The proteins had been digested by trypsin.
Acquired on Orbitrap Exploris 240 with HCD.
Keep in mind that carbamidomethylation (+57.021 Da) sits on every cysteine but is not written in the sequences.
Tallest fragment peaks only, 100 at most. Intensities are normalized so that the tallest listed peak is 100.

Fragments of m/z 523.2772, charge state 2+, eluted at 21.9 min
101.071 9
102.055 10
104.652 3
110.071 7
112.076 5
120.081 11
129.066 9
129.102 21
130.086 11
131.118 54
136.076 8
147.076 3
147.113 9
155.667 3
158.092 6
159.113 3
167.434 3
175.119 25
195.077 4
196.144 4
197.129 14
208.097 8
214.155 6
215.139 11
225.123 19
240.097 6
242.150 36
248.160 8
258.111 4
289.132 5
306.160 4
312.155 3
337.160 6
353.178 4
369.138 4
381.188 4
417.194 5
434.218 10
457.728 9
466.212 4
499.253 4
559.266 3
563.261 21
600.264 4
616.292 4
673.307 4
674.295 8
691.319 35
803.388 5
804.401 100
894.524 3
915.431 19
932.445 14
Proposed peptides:
1) LQLQEQMR (0.99)
Modified residues: none
Calculated mass: 1044.5386 Da
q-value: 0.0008
Termini: one end was not made by the enzyme
Residues whose order the peaks leave open: L1-Q2
Fragment matches: [(804.40, "y6"), (242.15, "b2"), (691.32, "y5"), (175.12, "y1"), (563.26, "y4"), (225.12, "b2-NH3"), (915.43, "y7-NH3"), (434.22, "y3"), (102.06, "E immonium"), (101.07, "Q immonium"), (457.73, "y7-H2O++"), (674.30, "y5-NH3"), (158.09, "y1-NH3"), (214.16, "a2"), (337.16, "y5-H2O++"), (289.13, "y2-NH3"), (417.19, "y3-NH3"), (673.31, "y5-H2O"), (306.16, "y2"), (499.25, "QLQE internal")]